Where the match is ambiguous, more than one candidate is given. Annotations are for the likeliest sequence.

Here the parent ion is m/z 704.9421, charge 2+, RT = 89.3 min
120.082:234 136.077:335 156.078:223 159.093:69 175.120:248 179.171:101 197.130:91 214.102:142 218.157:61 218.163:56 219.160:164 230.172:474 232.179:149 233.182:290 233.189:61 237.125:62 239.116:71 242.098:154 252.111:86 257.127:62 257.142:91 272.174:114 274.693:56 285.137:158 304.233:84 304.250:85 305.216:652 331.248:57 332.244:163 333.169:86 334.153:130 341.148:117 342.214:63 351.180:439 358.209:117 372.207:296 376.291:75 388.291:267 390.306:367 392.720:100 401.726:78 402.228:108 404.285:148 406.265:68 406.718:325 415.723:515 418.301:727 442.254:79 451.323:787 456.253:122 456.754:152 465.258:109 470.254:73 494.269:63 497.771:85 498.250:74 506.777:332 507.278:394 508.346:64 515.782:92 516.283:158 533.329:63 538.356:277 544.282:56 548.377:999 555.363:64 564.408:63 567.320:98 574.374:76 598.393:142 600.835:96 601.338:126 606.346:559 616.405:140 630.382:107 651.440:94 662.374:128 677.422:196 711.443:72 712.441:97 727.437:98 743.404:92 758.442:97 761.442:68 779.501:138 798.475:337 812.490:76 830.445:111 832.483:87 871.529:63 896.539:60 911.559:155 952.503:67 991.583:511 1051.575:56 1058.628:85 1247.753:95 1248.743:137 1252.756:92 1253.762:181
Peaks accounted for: y1 +K(tmtpro) (451.32); y2 +S (538.36); y3 +L (651.44); y4 +Q (779.50); y6 +PD (991.58); b1 +(tmtpro)-L (418.30); b3 +PD (630.38); b4 +Q (758.44); b5 +L (871.53); a1 (390.31); tag ion (305.22)
Possible sequences: {"(tmtpro)-LPDQLSK(tmtpro)": "90%"}
Modified residues: a TMTpro tag on the N-terminus and a TMTpro tag on K7
Elemental formula: C51[13C]14H111N11[15N]4O18
Calculated mass: 1407.8583 Da
Share of listed intensity explained: 22%
Bonds covered: 5 of 6
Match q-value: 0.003
Taxon: Mus musculus
Observed mass: 1407.870 Da

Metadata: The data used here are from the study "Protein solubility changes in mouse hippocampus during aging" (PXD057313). Organism of origin: Mus musculus. Sample conditions: run type: fraction series; material: hippocampus; fraction: 6. The enzyme used for digestion was trypsin. Instrument: Orbitrap Exploris 480, HCD.